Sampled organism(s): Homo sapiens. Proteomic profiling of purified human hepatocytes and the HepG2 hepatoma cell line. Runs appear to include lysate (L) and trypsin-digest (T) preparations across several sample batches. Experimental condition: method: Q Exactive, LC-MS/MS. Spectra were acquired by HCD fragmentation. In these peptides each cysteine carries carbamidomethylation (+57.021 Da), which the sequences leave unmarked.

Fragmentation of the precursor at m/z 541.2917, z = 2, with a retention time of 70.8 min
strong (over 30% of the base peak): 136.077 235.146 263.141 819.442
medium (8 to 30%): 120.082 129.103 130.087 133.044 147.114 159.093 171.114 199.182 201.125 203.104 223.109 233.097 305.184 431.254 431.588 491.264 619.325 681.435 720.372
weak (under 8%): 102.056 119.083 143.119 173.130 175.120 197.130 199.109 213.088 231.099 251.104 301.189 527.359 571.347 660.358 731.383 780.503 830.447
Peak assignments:
m/z 147.114: y1
m/z 305.184: y3
m/z 491.264: y4
m/z 619.325: y6
m/z 720.372: y7
m/z 819.442: y8
m/z 263.141: b2
m/z 129.103: y1-H2O
m/z 130.087: y1-NH3
m/z 201.125: y2-NH3
m/z 235.146: a2
m/z 136.077: imm Y
m/z 159.093: imm W
Ranked matches:
1) YVVTGAWSAK - 0.99
Error: +7.8 ppm; Bonds covered: 6 of 9; Species: Homo sapiens